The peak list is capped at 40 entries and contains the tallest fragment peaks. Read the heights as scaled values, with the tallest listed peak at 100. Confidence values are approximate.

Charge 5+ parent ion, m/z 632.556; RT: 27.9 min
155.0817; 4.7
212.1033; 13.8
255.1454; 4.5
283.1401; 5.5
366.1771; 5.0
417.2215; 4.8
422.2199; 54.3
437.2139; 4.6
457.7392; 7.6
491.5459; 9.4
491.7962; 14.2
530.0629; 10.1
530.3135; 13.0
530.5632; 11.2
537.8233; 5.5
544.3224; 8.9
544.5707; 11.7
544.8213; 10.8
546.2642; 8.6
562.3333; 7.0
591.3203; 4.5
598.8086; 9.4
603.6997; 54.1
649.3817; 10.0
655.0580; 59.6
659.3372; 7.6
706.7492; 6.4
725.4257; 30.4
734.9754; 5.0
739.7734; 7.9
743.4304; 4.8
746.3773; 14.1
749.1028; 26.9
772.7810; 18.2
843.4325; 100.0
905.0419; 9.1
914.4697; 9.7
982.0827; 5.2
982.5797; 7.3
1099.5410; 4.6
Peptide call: RRKKKKKHHLQPENPGPGGAAPSLEQNR
P(correct): 0.90
Chemical formula: C135H228N50O38
Calculated monoisotopic mass: 3157.7446 Da
Bond coverage: 10 of 27
Protein match: Ribosomal RNA processing protein 1 homolog B (RRP1B, Q14684)
Species: Homo sapiens
Observed mass: 3157.744 Da
Peak labels: 155.0817 (internal PG), 212.1033 (internal NP), 283.1401 (internal PGGA), 366.1771 (internal NPGP), 417.2215 (y3), 422.2199 (y7^2+), 437.2139 (internal PGPGGA), 457.7392 (y8^2+), 546.2642 (y4), 598.8086 (y12^2+), 603.6997 (b14^3+), 655.0580 (b16^3+), 725.4257 (b19^3+), 734.9754 (b11^2+), 746.3773 (y6), 749.1028 (b20^3+), 772.7810 (b21^3+), 843.4325 (y7), 905.0419 (b14^2+), 914.4697 (y8), 982.0827 (b16^2+), 982.5797 (b16^2+ M+1), 1099.5410 (y11)

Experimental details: Species: Homo sapiens. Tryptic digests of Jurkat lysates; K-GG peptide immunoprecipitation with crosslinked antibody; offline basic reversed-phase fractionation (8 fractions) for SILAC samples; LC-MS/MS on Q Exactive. Recorded for this sample: extract: K-GG peptide immunoprecipitation. The protease used was trypsin. Fragmentation technique: HCD.